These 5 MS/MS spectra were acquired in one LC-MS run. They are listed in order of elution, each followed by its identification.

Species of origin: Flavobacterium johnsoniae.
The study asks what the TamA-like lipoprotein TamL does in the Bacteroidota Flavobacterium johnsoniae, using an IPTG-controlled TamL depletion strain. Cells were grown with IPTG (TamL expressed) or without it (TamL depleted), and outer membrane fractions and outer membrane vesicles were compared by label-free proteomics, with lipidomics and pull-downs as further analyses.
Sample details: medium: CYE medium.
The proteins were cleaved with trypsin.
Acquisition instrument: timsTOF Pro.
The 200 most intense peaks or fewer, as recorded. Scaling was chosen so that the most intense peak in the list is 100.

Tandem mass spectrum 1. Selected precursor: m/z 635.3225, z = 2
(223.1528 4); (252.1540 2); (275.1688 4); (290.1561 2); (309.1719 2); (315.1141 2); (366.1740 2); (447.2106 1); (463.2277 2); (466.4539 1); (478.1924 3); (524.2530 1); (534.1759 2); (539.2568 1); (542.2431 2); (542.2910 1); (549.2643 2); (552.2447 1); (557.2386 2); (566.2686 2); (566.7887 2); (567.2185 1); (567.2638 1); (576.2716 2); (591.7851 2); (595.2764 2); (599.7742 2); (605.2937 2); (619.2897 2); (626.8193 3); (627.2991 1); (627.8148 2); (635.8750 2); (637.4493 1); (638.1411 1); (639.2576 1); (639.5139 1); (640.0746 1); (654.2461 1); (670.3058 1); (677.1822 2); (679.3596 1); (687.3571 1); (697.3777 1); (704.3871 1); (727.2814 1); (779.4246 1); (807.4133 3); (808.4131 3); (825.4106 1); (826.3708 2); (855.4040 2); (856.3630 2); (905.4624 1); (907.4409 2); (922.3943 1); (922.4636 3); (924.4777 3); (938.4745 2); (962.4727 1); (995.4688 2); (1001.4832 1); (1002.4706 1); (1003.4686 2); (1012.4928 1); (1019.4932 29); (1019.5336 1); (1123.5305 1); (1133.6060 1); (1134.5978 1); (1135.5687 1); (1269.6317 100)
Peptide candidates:
1. HIGGSNLQMGQK, probability 0.99
Elemental formula: C52H88N18O17S
Error: +0.7 ppm
Share of listed intensity explained: 66%
Bond coverage: 9 of 11
Protein's organism: Flavobacterium johnsoniae
Ions assigned: [(223.15, "a_2"), (275.17, "y_2"), (290.16, "b_3-18"), (463.23, "y_4"), (566.27, "b_6"), (566.79, "y_11^2"), (626.82, "parent-17^2"), (679.36, "b_7"), (687.36, "y_6-17"), (704.39, "y_6"), (807.41, "b_8"), (905.46, "y_8"), (962.47, "y_9"), (995.47, "b_10"), (1001.48, "y_10-18"), (1002.47, "y_10-17"), (1019.49, "y_10"), (1123.53, "b_11"), (1269.63, "parent")]

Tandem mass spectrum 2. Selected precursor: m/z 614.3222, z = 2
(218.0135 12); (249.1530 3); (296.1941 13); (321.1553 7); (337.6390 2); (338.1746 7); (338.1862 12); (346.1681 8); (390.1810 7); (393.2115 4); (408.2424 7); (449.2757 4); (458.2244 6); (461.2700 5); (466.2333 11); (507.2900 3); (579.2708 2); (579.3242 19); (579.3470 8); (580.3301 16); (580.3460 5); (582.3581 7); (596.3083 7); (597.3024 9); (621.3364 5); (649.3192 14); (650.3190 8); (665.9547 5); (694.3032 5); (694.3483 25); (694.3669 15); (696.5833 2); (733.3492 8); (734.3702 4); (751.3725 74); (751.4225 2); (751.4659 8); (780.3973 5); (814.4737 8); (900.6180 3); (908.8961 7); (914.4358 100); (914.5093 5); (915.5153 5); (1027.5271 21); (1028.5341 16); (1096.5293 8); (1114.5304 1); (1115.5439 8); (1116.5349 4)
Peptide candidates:
1. LSLYGDLQYR, probability 0.99
Elemental formula: C56H86N14O17
Error: +0.3 ppm
Share of listed intensity explained: 61%
Bond coverage: 7 of 9
Protein's organism: Flavobacterium johnsoniae
Ions assigned: [(296.19, "b_3-18"), (321.16, "y_2-17"), (338.19, "y_2"), (466.23, "y_3"), (579.32, "y_4"), (649.32, "b_6"), (650.32, "b_6 13C"), (694.35, "y_5"), (733.35, "y_6-18"), (751.37, "y_6"), (914.44, "y_7"), (1027.53, "y_8"), (1028.53, "y_8 13C"), (1096.53, "y_9-18")]

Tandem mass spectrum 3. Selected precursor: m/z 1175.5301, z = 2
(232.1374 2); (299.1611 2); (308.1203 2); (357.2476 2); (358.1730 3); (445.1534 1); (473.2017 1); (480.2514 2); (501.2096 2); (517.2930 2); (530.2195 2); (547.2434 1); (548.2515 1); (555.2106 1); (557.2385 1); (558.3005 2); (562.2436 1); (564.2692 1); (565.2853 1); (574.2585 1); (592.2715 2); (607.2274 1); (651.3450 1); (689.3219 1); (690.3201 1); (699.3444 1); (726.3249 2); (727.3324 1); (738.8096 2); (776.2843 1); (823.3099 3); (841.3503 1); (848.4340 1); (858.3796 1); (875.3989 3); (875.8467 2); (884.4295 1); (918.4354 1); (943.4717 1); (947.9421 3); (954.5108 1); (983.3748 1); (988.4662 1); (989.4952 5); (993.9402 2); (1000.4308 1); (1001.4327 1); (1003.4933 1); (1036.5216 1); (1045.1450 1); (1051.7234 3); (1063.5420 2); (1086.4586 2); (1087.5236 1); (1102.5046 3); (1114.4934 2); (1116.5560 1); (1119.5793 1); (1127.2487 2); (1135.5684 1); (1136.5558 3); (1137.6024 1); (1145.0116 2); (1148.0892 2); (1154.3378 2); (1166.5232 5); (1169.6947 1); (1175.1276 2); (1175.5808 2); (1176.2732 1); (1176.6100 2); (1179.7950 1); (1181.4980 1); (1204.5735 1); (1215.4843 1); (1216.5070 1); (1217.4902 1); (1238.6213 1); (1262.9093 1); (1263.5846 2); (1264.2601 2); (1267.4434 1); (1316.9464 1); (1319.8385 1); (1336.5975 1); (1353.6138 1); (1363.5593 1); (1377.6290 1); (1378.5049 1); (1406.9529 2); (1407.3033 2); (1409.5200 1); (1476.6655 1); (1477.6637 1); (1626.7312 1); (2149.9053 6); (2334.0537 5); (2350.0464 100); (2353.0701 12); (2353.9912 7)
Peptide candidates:
1. SIYGGNPWLFESGTDMYAEGR, probability 0.90
Elemental formula: C105H148N26O34S
Error: +3.6 ppm
Share of listed intensity explained: 48%
Bond coverage: 10 of 20
Protein's organism: Flavobacterium johnsoniae
Ions assigned: [(232.14, "y_2"), (574.26, "b_6-18"), (592.27, "b_6"), (689.32, "b_7"), (726.32, "y_6"), (727.33, "y_6 13C"), (841.35, "y_7"), (858.38, "b_8-17"), (875.40, "b_8"), (993.94, "y_18^2"), (1086.46, "y_10"), (1135.57, "b_10"), (1166.52, "parent-18^2"), (1215.48, "y_11"), (2149.91, "y_19"), (2350.05, "parent")]

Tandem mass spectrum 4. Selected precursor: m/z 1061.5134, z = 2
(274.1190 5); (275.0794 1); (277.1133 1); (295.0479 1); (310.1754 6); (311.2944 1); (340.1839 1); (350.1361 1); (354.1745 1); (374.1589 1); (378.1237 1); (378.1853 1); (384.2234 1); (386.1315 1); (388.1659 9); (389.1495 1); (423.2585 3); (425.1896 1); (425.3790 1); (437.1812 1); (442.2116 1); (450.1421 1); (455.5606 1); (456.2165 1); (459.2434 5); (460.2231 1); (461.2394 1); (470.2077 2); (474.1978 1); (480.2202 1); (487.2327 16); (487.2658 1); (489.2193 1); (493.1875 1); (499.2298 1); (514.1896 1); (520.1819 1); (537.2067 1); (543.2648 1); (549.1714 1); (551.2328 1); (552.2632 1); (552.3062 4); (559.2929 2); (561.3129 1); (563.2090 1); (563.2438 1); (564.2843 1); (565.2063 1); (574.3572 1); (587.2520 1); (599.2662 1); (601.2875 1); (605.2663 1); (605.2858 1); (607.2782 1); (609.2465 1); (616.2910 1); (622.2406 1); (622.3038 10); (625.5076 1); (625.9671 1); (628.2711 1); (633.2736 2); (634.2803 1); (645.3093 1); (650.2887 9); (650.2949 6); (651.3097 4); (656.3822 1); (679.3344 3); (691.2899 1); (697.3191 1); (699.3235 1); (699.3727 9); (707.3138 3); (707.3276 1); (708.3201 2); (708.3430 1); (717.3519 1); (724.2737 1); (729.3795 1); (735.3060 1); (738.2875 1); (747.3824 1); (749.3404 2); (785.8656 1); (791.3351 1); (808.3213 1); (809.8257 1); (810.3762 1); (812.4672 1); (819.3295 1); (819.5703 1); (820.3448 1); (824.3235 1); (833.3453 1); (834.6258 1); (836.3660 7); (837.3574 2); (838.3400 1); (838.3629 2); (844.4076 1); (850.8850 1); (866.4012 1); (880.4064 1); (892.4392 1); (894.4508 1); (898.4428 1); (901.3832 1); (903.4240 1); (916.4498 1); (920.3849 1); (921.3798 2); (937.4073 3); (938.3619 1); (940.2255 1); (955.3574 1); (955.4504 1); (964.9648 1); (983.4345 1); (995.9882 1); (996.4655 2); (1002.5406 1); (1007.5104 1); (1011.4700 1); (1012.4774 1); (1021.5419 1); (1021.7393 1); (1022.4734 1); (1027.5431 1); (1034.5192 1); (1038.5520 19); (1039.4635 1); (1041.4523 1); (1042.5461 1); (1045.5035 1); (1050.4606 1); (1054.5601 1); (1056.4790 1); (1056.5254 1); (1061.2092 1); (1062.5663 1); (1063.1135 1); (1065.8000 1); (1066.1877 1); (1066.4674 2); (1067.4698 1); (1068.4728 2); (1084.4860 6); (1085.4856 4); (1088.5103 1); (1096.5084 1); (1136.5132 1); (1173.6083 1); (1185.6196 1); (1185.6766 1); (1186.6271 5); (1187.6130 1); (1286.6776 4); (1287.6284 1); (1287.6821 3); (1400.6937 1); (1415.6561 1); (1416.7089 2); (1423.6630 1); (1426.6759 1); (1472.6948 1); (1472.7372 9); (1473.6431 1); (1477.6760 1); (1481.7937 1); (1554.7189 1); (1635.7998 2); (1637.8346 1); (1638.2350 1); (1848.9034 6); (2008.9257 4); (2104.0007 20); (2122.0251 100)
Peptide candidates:
1. LC[Carbamidomethyl]NVYGETFPELFEIYK, probability 0.99
Elemental formula: C100H144N20O29S
Error: -0.3 ppm
Share of listed intensity explained: 63%
Bond coverage: 14 of 16
Protein's organism: Flavobacterium johnsoniae
Ions assigned: [(274.12, "b_2"), (310.18, "y_2"), (350.14, "internal YGE"), (388.17, "b_3"), (423.26, "y_3"), (470.21, "b_4-17"), (487.23, "b_4"), (552.31, "y_4"), (622.30, "a_5"), (633.27, "b_5-17"), (634.28, "b_5-17 13C"), (650.29, "b_5"), (699.37, "y_5"), (707.31, "b_6"), (708.32, "b_6 13C"), (729.38, "internal PELFEI"), (812.47, "y_6"), (819.33, "b_7-17"), (836.37, "b_7"), (916.45, "y_15-17^2"), (920.38, "b_8-17"), (937.41, "b_8"), (996.47, "y_16-17^2"), (1021.54, "y_8-17"), (1038.55, "y_8"), (1056.48, "a_9"), (1066.47, "b_9-18"), (1067.47, "b_9-18 13C"), (1084.49, "b_9"), (1085.49, "b_9 13C"), (1185.62, "y_9"), (1286.68, "y_10"), (1287.68, "y_10 13C"), (1423.66, "b_12"), (1472.74, "y_12"), (1635.80, "y_13"), (1848.90, "y_15"), (2008.93, "y_16"), (2122.03, "parent")]

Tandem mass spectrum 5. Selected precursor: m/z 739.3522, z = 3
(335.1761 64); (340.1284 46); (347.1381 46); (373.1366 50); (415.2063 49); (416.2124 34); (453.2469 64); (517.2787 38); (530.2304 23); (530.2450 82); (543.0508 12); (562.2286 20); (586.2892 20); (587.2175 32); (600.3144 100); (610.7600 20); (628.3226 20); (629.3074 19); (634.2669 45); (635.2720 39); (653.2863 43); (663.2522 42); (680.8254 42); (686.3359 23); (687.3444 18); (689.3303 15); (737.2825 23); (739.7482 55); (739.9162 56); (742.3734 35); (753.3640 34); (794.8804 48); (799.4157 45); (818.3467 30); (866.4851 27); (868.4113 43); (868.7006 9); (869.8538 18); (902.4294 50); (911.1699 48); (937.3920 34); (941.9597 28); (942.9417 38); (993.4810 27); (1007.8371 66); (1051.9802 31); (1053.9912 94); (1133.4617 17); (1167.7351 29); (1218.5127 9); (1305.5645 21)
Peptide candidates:
1. LGYFFSDHYSVTIGVDHMK, probability 0.99
Elemental formula: C103H146N24O29S
Error: -2.7 ppm
Share of listed intensity explained: 24%
Bond coverage: 9 of 18
Protein's organism: Flavobacterium johnsoniae
Ions assigned: [(340.13, "internal SDH"), (415.21, "y_3"), (530.25, "y_4"), (628.32, "b_5"), (629.31, "y_5"), (686.34, "y_6"), (687.34, "y_6 13C"), (794.88, "y_14^2"), (799.42, "y_7"), (868.41, "y_15^2"), (941.96, "y_16^2"), (1051.98, "y_18^2")]